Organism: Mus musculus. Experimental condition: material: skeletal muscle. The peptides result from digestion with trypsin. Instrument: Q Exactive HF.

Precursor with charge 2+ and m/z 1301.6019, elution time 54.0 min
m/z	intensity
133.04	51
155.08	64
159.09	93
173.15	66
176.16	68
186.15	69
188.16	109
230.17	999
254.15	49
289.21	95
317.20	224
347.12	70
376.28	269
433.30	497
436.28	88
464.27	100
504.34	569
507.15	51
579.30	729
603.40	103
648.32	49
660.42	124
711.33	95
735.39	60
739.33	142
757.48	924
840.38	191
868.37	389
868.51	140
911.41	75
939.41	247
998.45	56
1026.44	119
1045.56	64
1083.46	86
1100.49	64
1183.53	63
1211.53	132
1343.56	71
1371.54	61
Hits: {"[TMT6plex]-SFDC[Carbamidomethyl]EASGQC[Carbamidomethyl]WC[Carbamidomethyl]QPGVAGK[TMT6plex]": "99%"}
Modifications: a TMT 6/10/11-plex tag on the N-terminus, carbamidomethylation on C4, carbamidomethylation on C10, carbamidomethylation on C12 and a TMT 6/10/11-plex tag on K19; Mass error: +2.9 ppm; Bond coverage: 16 of 18; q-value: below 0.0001; Source protein: Laminin subunit alpha-2 (Lama2, Q60675); Protein positions: 972-990; Observed mass: 2601.189 Da
Explained peaks:
133.04	51	Imm-C(cam)
155.08	64	internal PG
159.09	93	Imm-W
173.15	66	none
176.16	68	none
186.15	69	none
188.16	109	none
230.17	999	whole tag
254.15	49	internal PGV
289.21	95	a_1
317.20	224	b_1
347.12	70	internal C[Carbamidomethyl]W
376.28	269	y_1
433.30	497	y_2
436.28	88	a_2
464.27	100	b_2
504.34	569	y_3
507.15	51	internal C[Carbamidomethyl]WC[Carbamidomethyl]
579.30	729	b_3
603.40	103	y_4
648.32	49	none
660.42	124	y_5
711.33	95	a_4
735.39	60	none
739.33	142	b_4
757.48	924	y_6
840.38	191	a_5
868.37	389	b_5
868.51	140	y_7-17
911.41	75	a_6
939.41	247	b_6
998.45	56	a_7
1026.44	119	b_7
1045.56	64	y_8
1083.46	86	b_8
1100.49	64	none
1183.53	63	a_9
1211.53	132	b_9
1343.56	71	none
1371.54	61	none